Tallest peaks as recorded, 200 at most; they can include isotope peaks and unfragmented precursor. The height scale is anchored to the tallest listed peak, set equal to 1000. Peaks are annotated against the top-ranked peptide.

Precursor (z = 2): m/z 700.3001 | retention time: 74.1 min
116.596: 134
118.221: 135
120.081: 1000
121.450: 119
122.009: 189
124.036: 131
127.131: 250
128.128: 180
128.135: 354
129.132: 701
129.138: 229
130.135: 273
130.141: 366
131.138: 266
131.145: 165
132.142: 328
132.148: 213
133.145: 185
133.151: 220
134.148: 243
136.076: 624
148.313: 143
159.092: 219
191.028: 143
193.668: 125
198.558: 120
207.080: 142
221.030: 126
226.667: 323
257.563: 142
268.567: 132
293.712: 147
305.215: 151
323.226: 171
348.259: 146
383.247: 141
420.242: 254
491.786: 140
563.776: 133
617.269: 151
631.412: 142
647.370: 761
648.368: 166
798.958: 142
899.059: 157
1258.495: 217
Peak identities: -
Proposed peptide: unidentified
Neutral mass: 1398.586 Da

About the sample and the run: The origin of the sample is Homo sapiens. Experimental condition: strain: LNCaP; material: nuclear lysate. The sample was digested using trypsin. The instrument was Orbitrap Exploris 480, and the fragmentation method was HCD.